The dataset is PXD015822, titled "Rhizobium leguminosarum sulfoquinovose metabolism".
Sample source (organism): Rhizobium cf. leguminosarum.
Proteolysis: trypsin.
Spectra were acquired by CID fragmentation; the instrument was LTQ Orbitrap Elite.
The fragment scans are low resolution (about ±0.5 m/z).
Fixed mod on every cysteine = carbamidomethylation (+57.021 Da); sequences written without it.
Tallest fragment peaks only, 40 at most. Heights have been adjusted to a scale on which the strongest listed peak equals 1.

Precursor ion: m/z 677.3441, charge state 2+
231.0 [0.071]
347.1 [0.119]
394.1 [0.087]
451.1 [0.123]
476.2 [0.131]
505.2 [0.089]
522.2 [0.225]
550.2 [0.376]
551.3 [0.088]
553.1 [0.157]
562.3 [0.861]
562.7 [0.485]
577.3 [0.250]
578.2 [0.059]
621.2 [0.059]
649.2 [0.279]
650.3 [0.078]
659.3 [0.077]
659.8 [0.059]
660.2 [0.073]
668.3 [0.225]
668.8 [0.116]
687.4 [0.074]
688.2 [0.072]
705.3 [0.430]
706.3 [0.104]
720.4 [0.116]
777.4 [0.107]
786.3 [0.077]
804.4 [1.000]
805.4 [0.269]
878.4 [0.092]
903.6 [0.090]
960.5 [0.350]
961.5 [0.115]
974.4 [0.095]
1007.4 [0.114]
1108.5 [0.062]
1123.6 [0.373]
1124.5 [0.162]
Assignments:
* 347.1 = y3 +TAR
* 476.2 = y4 +E
* 577.3 = y5 +T
* 705.3 = y6 +Q
* 804.4 = y7 +V
* 903.6 = y8 +V
* 960.5 = y9 +G
* 1123.6 = y10 +Y
* 562.3 = y10^2
* 231.0 = b2 +MV
* 394.1 = b3 +Y
* 451.1 = b4 +G
* 550.2 = b5 +V
* 649.2 = b6 +V
* 777.4 = b7 +Q
* 878.4 = b8 +T
* 1007.4 = b9 +E
* 1108.5 = b10 +T
* 687.4 = y6-H2O
* 786.3 = y7-H2O
* 522.2 = a5
* 668.3 = precursor-H2O^2
* 551.3 = b5+i
* 578.2 = y5+i
* 650.3 = b6+i
* 706.3 = y6+i
* 805.4 = y7+i
* 961.5 = y9+i
* 1124.5 = y10+i
Proposed peptide: MVYGVVQTETAR
Confidence: near certain, 99%
Modifications: none | Molecular formula: C58H96N16O19S | Monoisotopic mass: 1352.6758 Da | Error: -1.6 ppm | Intensity explained: 82% | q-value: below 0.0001